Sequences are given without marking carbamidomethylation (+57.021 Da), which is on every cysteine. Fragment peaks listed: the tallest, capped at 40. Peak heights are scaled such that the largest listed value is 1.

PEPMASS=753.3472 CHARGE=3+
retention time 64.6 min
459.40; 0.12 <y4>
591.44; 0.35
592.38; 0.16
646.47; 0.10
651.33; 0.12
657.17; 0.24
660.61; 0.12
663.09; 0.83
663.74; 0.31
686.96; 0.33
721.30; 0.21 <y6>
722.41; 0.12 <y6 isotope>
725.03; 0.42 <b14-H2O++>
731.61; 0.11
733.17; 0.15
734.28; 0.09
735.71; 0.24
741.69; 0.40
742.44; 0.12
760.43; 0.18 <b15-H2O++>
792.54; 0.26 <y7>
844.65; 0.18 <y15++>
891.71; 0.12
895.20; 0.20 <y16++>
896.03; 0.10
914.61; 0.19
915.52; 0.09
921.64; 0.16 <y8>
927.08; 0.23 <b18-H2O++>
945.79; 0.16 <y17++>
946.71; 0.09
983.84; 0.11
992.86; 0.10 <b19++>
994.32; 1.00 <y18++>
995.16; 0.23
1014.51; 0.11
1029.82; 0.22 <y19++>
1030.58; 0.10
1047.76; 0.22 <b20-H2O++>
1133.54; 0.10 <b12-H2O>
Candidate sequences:
1. EAAPTTGVEGEAWEAYVALQK with a calcium ion in place of two protons (+37.947 Da) (unlocalised) | low
Precursor neutral mass: 2257.020 Da

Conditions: organism=Trypanosoma brucei brucei TREU927. Experimental condition: strain: TREU927; material: affinity-purified mitoribosomal small subunit assembly intermediate. Enzymatic digestion was performed using trypsin. Data were collected on LTQ Orbitrap Elite. Low-resolution MS/MS; allow 0.5 m/z on fragment masses.